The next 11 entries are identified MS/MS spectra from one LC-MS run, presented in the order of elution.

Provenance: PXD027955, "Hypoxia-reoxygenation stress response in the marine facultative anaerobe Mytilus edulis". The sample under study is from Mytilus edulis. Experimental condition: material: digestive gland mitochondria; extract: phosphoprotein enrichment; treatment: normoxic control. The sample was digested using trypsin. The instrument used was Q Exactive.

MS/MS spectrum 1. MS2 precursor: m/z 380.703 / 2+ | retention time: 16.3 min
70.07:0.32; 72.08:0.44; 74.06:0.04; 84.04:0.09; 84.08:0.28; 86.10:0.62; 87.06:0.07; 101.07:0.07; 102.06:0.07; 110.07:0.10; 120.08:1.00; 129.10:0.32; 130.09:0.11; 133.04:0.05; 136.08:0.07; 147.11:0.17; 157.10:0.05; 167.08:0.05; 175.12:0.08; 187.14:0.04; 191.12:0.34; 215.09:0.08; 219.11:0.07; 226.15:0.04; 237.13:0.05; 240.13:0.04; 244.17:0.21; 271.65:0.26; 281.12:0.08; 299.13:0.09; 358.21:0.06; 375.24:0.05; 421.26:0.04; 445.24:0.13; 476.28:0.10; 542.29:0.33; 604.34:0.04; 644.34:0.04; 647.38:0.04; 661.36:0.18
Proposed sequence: FAPSNPK
Probability correct: 0.99
Competing matches: n/a
Monoisotopic mass: 759.3915 Da
Stretches of unproven order: F1-A2
Peak assignments: 120.08: imm(F); 191.12: a2; 542.29: y5; 70.07: imm(P); 129.10: y1-H2O; 84.08: imm(K-NH3); 271.65: y5(2+); 244.17: y2; 147.11: y1; 445.24: y4; 130.09: y1-NH3; 299.13: internal-PSN; 281.12: internal-PSN-H2O; 219.11: b2; 87.06: imm(N); 358.21: y3; 226.15: y2-H2O

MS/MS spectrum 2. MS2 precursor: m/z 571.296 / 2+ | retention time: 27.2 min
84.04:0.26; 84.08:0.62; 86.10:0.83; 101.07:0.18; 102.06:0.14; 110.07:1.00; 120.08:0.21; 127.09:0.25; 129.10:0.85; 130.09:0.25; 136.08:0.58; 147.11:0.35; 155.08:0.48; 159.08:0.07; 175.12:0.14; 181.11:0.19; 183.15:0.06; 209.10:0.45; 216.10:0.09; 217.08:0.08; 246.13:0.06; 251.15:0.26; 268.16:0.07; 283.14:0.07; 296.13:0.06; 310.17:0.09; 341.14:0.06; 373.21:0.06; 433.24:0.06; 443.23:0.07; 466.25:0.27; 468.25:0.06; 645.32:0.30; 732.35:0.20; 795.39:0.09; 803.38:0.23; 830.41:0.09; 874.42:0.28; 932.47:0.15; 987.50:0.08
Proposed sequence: GPIAASPDQGTK
Probability correct: 0.99
Competing matches: n/a
Monoisotopic mass: 1140.5775 Da
Stretches of unproven order: G1-P2, P7-D8, Q9-T11
Peak assignments: 129.10: y1-H2O; 86.10: imm(L/I); 84.08: imm(K-NH3); 155.08: b2; 147.11: y1; 645.32: y6; 874.42: y9; 84.04: imm(Q-NH3); 130.09: y1-NH3; 127.09: a2; 803.38: y8; 732.35: y7; 101.07: imm(Q); 987.50: y10; 268.16: b3; 341.14: internal-PDQ; 433.24: y4

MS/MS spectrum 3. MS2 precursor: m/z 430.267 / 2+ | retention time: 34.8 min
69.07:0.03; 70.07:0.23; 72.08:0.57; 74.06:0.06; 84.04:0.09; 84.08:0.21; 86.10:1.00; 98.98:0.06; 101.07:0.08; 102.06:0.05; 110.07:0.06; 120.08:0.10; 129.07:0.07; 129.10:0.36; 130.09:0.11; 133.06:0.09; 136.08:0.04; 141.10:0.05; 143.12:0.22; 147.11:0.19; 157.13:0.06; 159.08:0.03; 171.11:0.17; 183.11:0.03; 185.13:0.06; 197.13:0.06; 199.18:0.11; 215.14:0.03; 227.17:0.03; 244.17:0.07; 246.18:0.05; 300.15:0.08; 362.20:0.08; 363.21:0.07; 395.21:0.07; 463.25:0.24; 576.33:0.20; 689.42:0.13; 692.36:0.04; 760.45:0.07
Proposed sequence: VAIITGGTK
Probability correct: 0.99
Competing matches: n/a
Monoisotopic mass: 858.5175 Da
Stretches of unproven order: G6-T8
Peak assignments: 86.10: imm(L/I); 72.08: imm(V); 129.10: y1-H2O; 463.25: y5; 143.12: a2; 84.08: imm(K-NH3); 576.33: y6; 147.11: y1; 171.11: b2; 689.42: y7; 199.18: internal-II-CO; 130.09: y1-NH3; 362.20: y4; 760.45: y8; 197.13: internal-IT-H2O; 157.13: internal-AI-CO; 185.13: internal-AI; 74.06: imm(T); 215.14: internal-IT; 159.08: internal-TG; 227.17: internal-II

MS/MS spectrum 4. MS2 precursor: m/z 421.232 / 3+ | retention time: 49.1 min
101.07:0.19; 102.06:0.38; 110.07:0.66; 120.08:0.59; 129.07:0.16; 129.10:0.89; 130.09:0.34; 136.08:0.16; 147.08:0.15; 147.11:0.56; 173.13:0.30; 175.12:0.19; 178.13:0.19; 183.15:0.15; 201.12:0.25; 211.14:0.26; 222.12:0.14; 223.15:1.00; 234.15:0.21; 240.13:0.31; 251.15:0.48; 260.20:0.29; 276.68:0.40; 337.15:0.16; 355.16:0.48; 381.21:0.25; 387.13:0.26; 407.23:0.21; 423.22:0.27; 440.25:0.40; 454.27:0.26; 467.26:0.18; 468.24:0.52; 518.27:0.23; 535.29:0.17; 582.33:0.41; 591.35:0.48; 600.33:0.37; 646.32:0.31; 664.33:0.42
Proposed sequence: QKDLLEQM[Oxidation]LK
Probability correct: 0.99
Competing matches: n/a
Monoisotopic mass: 1260.6748 Da
Stretches of unproven order: Q1-L5
Peak assignments: 129.10: y1-H2O; 120.08: b2-H2O(2+); 147.11: y1; 468.24: b4-NH3; 355.16: b3-NH3; 664.33: y5; 102.06: imm(E); 600.33: y5-CH4SO; 130.09: y1-NH3; 240.13: b2-NH3; 646.32: y5-H2O; 260.20: y2; 518.27: y4-NH3; 407.23: y3; 101.07: a1; 467.26: b4-H2O; 535.29: y4

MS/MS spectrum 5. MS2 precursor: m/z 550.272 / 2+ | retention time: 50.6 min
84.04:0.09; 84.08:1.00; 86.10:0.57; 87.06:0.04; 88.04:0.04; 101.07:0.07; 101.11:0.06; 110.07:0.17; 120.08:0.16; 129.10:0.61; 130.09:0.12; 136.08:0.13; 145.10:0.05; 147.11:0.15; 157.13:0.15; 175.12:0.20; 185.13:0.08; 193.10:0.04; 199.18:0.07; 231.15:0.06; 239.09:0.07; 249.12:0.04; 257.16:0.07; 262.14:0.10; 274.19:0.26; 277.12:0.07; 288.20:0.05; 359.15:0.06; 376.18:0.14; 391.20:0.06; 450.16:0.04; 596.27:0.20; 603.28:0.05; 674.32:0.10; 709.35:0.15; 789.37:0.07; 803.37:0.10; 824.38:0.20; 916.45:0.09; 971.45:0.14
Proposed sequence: KFDIGYNDK
Probability correct: 0.99
Competing matches: n/a
Monoisotopic mass: 1098.5346 Da
Stretches of unproven order: G5-Y6
Peak assignments: 84.08: imm(K-NH3); 129.10: y1-H2O; 86.10: imm(L/I); 824.38: y7; 596.27: y5; 120.08: imm(F); 709.35: y6; 147.11: y1; 971.45: y8; 376.18: y3; 136.08: imm(Y); 130.09: y1-NH3; 262.14: y2; 359.15: y3-NH3; 101.11: a1; 391.20: b3; 450.16: internal-GYND; 88.04: imm(D); 87.06: imm(N)

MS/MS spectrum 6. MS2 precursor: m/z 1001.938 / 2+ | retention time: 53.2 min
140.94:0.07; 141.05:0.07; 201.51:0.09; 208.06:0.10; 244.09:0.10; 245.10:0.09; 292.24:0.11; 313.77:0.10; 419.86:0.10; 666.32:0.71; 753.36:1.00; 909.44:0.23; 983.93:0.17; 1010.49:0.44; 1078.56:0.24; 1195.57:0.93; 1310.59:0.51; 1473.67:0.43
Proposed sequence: ANEGSAYDGQTGVSPGSSYR
Probability correct: 0.90
Competing matches: n/a
Monoisotopic mass: 2001.8664 Da
Stretches of unproven order: A1-A6, G9-Q10, G12-V13, P15-R20
Peak assignments: 753.36: y7; 1195.57: y12; 666.32: y6; 1310.59: y13; 1010.49: y10; 1473.67: y14; 909.44: y9; 244.09: internal-NE

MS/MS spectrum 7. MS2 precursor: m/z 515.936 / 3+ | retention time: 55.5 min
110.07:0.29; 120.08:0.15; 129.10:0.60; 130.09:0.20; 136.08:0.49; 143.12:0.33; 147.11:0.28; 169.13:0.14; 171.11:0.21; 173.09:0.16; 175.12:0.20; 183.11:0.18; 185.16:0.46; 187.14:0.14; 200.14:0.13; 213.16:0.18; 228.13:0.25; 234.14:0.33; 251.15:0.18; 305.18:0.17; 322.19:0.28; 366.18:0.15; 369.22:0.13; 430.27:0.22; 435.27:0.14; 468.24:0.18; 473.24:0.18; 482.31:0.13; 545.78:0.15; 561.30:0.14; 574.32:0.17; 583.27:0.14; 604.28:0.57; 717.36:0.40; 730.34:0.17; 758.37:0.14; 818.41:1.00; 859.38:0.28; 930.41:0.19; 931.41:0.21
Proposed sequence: LNLDHLEHGSPVSK
Probability correct: 0.90
Competing matches: n/a
Monoisotopic mass: 1544.7947 Da
Stretches of unproven order: L1-N2, L3-D4, H5-H8, G9-S10, P11-V12
Peak assignments: 129.10: y1-H2O; 234.14: y2; 110.07: imm(H); 147.11: y1; 228.13: b2; 430.27: y4; 130.09: y1-NH3; 574.32: y6; 366.18: internal-LDH; 545.78: y10(2+); 200.14: a2
Likely co-fragmented peptide: VAEFDYSAK [z=2] - 171.11: b2; 305.18: y3; 468.24: y4; 583.27: y5; 730.34: y6; 859.38: y7; 930.41: y8

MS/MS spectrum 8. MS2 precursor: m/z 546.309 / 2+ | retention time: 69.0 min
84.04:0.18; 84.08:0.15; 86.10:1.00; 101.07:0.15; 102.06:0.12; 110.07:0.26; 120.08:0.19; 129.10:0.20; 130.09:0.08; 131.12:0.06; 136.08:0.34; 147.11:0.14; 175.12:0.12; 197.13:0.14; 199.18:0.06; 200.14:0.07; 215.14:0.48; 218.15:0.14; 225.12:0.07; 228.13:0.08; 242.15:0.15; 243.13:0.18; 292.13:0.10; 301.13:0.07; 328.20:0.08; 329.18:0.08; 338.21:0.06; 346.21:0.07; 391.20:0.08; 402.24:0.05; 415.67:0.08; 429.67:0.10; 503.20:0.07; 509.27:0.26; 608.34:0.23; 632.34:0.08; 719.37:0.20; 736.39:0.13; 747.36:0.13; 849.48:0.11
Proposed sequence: ELLQVYQAK
Probability correct: 0.99
Competing matches: n/a
Monoisotopic mass: 1090.6023 Da
Stretches of unproven order: E1-L2
Peak assignments: 86.10: imm(L/I); 215.14: a2; 136.08: imm(Y); 509.27: y4; 608.34: y5; 129.10: y1-H2O; 719.37: y6-NH3; 84.04: imm(E-H2O); 243.13: b2; 242.15: internal-LQ; 101.07: imm(Q); 84.08: imm(K-NH3); 218.15: y2; 147.11: y1; 736.39: y6; 102.06: a1; 849.48: y7; 292.13: internal-YQ; 329.18: y3-NH3; 391.20: internal-QVY; 228.13: internal-QV; 130.09: y1-NH3; 328.20: y3-H2O; 346.21: y3; 200.14: y2-H2O; 225.12: b2-H2O; 338.21: b3-H2O

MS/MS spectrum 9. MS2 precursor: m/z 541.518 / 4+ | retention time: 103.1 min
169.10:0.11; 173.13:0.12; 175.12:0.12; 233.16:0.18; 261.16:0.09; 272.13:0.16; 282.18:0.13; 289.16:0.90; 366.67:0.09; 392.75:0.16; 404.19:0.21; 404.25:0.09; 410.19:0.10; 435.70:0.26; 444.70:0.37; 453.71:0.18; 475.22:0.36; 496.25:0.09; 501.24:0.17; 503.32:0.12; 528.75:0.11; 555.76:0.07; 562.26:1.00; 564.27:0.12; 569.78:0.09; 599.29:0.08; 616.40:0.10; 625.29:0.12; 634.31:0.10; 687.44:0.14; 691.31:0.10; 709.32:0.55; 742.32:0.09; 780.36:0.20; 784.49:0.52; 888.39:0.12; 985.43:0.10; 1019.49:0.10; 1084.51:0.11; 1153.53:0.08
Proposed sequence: LFDNHDKDVLSVAFSADNR
Probability correct: 0.99
Competing matches: n/a
Monoisotopic mass: 2162.0392 Da
Stretches of unproven order: L1-F2, D3-D6, K7-D8, S11-V12
Peak assignments: 562.26: y5; 289.16: y2; 709.32: y6; 475.22: y4; 404.19: y3; 780.36: y7; 233.16: a2; 272.13: y2-NH3; 175.12: y1; 1084.51: b9; 985.43: b8; 691.31: y6-H2O; 742.32: b6; 261.16: b2; 599.29: b10(2+)

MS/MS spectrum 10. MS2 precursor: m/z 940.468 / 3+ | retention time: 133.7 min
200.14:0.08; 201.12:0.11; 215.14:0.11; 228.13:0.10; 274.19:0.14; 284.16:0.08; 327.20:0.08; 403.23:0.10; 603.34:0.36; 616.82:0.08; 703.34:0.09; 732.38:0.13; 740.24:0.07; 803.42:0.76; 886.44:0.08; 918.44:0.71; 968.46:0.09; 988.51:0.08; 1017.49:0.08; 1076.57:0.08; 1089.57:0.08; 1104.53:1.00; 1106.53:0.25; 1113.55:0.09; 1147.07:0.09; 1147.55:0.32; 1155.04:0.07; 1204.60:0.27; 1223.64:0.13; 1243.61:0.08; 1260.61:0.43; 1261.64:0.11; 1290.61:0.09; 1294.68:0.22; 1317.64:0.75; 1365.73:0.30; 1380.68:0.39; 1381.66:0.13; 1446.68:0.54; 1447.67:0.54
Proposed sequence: IKDLNSQADQFIEGGVWDAESLEVR
Probability correct: 0.90
Competing matches: n/a
Monoisotopic mass: 2818.3774 Da
Stretches of unproven order: I1-Q10, G14-V16, S21-L22, V24-R25
Peak assignments: 1104.53: y9; 803.42: y7; 1317.64: y12; 918.44: y8; 1446.68: y13; 1260.61: b11; 603.34: y5; 274.19: y2; 732.38: y6; 201.12: internal-SL; 403.23: y3; 228.13: internal-LN; 1113.55: b10; 968.46: b9-NH3; 1243.61: b11-NH3; 200.14: internal-LN-CO; 284.16: b5-NH3(2+)

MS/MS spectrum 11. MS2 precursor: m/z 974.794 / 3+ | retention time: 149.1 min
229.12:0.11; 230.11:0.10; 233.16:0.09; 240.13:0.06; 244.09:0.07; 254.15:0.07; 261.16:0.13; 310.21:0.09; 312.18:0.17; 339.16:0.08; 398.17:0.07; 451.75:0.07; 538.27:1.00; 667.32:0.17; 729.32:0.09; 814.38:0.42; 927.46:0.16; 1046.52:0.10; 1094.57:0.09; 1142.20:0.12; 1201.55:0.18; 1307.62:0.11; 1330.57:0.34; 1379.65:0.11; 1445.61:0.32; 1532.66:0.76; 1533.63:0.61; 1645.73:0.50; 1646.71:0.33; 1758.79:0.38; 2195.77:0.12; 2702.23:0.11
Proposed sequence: GQLGIDGFTQFLLSDEC[Carbamidomethyl]NLFEPEHR
Probability correct: 0.90
Competing matches: n/a
Monoisotopic mass: 2921.3654 Da
Stretches of unproven order: G1-F11, C17-N18, P22-E23, H24-R25
Peak assignments: 538.27: y4; 1532.66: y12; 1645.73: y13; 814.38: y6; 1758.79: y14; 1330.57: y10; 1445.61: y11; 1201.55: y9; 312.18: y2; 667.32: y5; 927.46: y7; 261.16: internal-FL; 229.12: internal-ID; 230.11: internal-TQ; 233.16: internal-FL-CO; 339.16: b4-NH3